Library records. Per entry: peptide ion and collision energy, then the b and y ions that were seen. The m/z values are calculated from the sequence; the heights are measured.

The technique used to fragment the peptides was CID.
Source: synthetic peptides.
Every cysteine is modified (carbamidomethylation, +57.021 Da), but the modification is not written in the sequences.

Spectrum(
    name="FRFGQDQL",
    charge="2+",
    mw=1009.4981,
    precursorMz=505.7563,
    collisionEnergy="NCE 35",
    peaks=[(879.41, 23, "b7"), (863.44, 2, "y7"), (751.35, 23, "b6"), (707.34, 65, "y6"), (636.33, 26, "b5"), (560.27, 2, "y5"), (451.25, 4, "b3"), (440.21, 100, "b7(2+)"), (432.22, 12, "y7(2+)"), (376.18, 16, "b6(2+)"), (375.19, 12, "y3"), (304.18, 56, "b2"), (260.16, 7, "y2")]
)

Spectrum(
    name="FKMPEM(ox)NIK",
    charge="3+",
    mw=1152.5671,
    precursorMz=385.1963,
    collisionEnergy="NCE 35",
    peaks=[(894.38, 1, "b7"), (878.41, 2, "y7"), (747.37, 7, "y6"), (650.32, 2, "y5"), (633.31, 3, "b5"), (521.28, 17, "y4"), (504.26, 100, "b4"), (447.70, 3, "b7(2+)"), (439.71, 29, "y7(2+)"), (407.21, 6, "b3"), (374.24, 23, "y3"), (325.66, 9, "y5(2+)"), (317.16, 12, "b5(2+)"), (276.17, 11, "b2"), (261.14, 2, "y4(2+)"), (260.20, 3, "y2"), (147.11, 3, "y1"), (130.60, 3, "y2(2+)")]
)

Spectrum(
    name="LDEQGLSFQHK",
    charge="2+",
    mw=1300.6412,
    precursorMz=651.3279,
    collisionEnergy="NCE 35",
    peaks=[(1155.54, 16, "b10"), (1073.54, 11, "y9"), (1018.48, 8, "b9"), (944.49, 14, "y8"), (890.43, 5, "b8"), (816.44, 100, "y7"), (759.41, 24, "y6"), (743.36, 5, "b7"), (646.33, 19, "y5"), (594.79, 30, "y10(2+)"), (578.28, 3, "b10(2+)"), (559.30, 27, "y4"), (543.24, 11, "b5"), (537.27, 70, "y9(2+)"), (486.22, 16, "b4"), (472.75, 14, "y8(2+)"), (412.23, 8, "y3"), (358.16, 11, "b3"), (284.17, 11, "y2"), (229.12, 8, "b2")]
)

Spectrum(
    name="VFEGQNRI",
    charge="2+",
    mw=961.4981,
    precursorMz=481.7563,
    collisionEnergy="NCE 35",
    peaks=[(863.44, 5, "y7"), (831.41, 2, "b7"), (716.37, 100, "y6"), (587.33, 43, "y5"), (561.27, 3, "b5"), (530.30, 6, "y4"), (433.21, 8, "b4"), (432.22, 14, "y7(2+)"), (416.21, 18, "b7(2+)"), (402.25, 12, "y3"), (376.19, 13, "b3"), (358.69, 6, "y6(2+)"), (288.20, 3, "y2"), (247.14, 41, "b2")]
)

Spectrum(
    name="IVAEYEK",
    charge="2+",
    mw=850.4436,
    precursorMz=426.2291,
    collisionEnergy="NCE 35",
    peaks=[(738.37, 5, "y6"), (639.30, 100, "y5"), (568.26, 2, "y4"), (439.22, 1, "y3"), (284.20, 1, "b3"), (213.16, 27, "b2")]
)

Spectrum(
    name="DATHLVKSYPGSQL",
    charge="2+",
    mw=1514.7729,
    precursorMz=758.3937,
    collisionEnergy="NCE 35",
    peaks=[(1256.63, 10, "b12"), (1228.67, 3, "y11"), (1169.59, 5, "b11"), (1112.57, 4, "b10"), (1091.61, 23, "y10"), (1015.52, 62, "b9"), (978.53, 46, "y9"), (879.46, 38, "y8"), (852.46, 7, "b8"), (765.43, 5, "b7"), (700.88, 12, "y13(2+)"), (692.85, 38, "b13(2+)"), (665.36, 14, "y12(2+)"), (664.33, 14, "y6"), (637.33, 57, "b6"), (628.82, 3, "b12(2+)"), (614.84, 31, "y11(2+)"), (585.30, 3, "b11(2+)"), (556.79, 1, "b10(2+)"), (538.26, 36, "b5"), (501.27, 100, "y5"), (425.18, 12, "b4"), (347.19, 2, "y3"), (260.16, 3, "y2")]
)